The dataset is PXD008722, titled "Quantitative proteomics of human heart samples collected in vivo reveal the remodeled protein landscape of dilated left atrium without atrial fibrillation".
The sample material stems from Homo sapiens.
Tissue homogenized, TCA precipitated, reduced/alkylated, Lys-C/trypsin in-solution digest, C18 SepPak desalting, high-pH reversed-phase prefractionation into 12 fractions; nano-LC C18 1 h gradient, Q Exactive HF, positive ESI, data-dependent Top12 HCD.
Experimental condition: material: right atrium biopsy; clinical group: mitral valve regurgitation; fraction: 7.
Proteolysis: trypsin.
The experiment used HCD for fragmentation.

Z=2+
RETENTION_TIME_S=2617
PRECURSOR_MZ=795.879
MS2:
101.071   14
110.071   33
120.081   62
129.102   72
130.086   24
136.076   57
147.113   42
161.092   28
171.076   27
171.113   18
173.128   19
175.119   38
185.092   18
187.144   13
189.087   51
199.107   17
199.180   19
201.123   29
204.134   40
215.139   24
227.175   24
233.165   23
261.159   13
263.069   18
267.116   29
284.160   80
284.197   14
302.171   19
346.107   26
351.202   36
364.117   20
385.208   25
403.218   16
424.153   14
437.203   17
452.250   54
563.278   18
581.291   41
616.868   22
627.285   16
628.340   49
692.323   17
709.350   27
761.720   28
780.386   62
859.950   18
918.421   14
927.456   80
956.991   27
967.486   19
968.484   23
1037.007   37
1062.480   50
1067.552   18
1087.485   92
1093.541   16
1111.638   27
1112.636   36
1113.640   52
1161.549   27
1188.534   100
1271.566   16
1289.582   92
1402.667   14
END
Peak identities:
y1	147.113
y2	204.134
y3	351.202
y4	452.250
y5	581.291
y6	709.350
y7	780.386
y8	927.456
y9	1087.485
y10	1188.534
y11	1289.582
y12	1402.667
b2	189.087
b3	302.171
b4	403.218
y1-H2O	129.102
y1-NH3	130.086
y5-H2O	563.278
y6-NH3	692.323
y11-H2O	1271.566
b2-H2O	171.076
b3-H2O	284.160
b4-H2O	385.208
a2	161.092
int. SL-CO	173.128
int. LT-CO	187.144
int. SL	201.123
int. LT	215.139
immonium Q	101.071
immonium F	120.081
Top hit: TSLTTC(cam)FAQETFGK, probability 99%
PTMs: carbamidomethylation on C6; Chemical formula: C69H107N17O24S; Calculated monoisotopic mass: 1589.7396 Da; Matched intensity: 59%; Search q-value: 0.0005; Protein: Ras-related protein Rab-28 (RAB28, P51157); Species: Homo sapiens; Precursor neutral mass: 1589.743 Da; Residues the ladder does not order: T1-S2